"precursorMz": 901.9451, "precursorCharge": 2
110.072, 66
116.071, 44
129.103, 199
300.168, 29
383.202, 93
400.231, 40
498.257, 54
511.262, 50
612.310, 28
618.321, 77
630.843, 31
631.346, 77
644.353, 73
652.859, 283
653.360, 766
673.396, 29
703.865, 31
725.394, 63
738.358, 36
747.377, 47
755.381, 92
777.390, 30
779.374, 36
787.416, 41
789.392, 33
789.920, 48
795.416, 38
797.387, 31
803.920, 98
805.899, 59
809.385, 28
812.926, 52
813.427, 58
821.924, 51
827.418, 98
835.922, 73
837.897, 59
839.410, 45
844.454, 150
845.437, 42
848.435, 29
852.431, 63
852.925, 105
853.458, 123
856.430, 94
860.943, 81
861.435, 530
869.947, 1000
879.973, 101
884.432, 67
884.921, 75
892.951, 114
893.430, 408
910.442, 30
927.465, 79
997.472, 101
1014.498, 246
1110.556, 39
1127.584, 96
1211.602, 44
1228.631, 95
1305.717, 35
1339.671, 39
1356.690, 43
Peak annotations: {"110.072": "immonium H", "300.168": "b4+", "383.202": "b5-CH4SO+", "511.262": "b6-CH4SO+", "612.310": "b7-CH4SO+", "618.321": "y5+", "725.394": "b8-CH4SO+", "738.358": "y6-NH3+", "755.381": "y6+", "777.390": "y15-CH4SO++", "779.374": "b15++", "789.392": "b8+", "805.899": "y16-CH4SO++", "809.385": "y15++", "835.922": "b16++", "837.897": "y16++", "839.410": "y7-NH3+", "856.430": "y7+", "869.947": "p-CH4SO++", "893.430": "p-NH3++", "910.442": "y8-NH3+", "927.465": "y8+", "997.472": "y9-NH3+", "1014.498": "y9+", "1110.556": "y10-NH3+", "1127.584": "y10+", "1211.602": "y11-NH3+", "1228.631": "y11+", "1339.671": "y12-NH3+", "1356.690": "y12+"}
Likeliest peptide: KGGGM[Oxidation]QTISATHRESLN
Confidence: 99%
Lower-ranked matches: none
Mods: oxidation on M5 | Theoretical neutral mass: 1801.8741 Da | Error: +0.9 ppm | Backbone bonds with an ion: 13 of 16 | Precursor neutral mass: 1801.876 Da

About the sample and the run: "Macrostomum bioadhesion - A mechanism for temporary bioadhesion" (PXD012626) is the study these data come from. Derived from Macrostomum lignano. The study identifies the proteins behind temporary adhesion in the flatworm Macrostomum lignano. Adhesive footprints from intact and tail-amputated worms, deglycosylated tail tissue, and lectin PNA pull-downs with blocked-lectin controls were analysed by LC-MS/MS after digestion with different proteases. Conditions of this sample: strain: DV1; material: tail tissue; extract: deglycosylated. Protein cleavage by Lys-N. Instrument and fragmentation method: Q Exactive, HCD.